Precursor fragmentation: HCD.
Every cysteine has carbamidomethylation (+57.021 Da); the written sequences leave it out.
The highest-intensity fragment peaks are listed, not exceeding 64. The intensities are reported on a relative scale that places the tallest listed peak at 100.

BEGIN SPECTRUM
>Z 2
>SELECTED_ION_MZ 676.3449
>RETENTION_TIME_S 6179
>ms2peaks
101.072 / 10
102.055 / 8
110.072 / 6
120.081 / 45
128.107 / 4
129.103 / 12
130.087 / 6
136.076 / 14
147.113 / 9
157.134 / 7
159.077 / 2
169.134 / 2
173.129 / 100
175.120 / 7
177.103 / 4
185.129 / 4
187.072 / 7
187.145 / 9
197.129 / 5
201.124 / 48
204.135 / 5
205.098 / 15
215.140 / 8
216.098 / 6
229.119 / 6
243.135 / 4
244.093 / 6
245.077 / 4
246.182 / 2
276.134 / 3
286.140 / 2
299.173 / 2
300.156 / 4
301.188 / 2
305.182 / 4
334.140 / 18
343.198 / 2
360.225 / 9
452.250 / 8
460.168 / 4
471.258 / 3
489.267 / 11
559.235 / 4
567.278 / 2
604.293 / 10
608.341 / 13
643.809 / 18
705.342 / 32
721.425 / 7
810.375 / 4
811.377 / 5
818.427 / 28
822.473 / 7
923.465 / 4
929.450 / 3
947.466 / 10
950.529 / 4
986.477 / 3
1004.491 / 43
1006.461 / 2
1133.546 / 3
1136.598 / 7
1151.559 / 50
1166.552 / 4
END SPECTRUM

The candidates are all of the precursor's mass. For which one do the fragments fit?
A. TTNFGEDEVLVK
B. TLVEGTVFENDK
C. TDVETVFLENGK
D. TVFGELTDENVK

Option D. Totals of matched b and y ions: 2 for A, 2 for B, 2 for C and 11 for D.

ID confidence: confident
Peaks accounted for: 102.055 E immonium; 120.081 F immonium; 129.103 y1-H2O; 130.087 y1-NH3; 147.113 y1; 159.077 int(GE-CO); 173.129 a2; 177.103 int(FG-CO); 187.072 int(GE); 187.145 int(LT-CO); 197.129 int(LT-H2O); 201.124 b2; 205.098 int(FG); 215.140 int(LT); 216.098 int(EN-CO); 243.135 int(EL); 244.093 int(EN); 245.077 int(DE); 246.182 y2; 300.156 int(GEL); 334.140 int(FGE); 343.198 y3-NH3; 360.225 y3; 460.168 int(TDEN); 471.258 y4-H2O; 489.267 y4; 567.278 y10-H2O^2; 604.293 y5; 705.342 y6; 818.427 y7; 929.450 y8-H2O; 947.466 y8; 986.477 y9-H2O; 1004.491 y9; 1133.546 y10-H2O; 1151.559 y10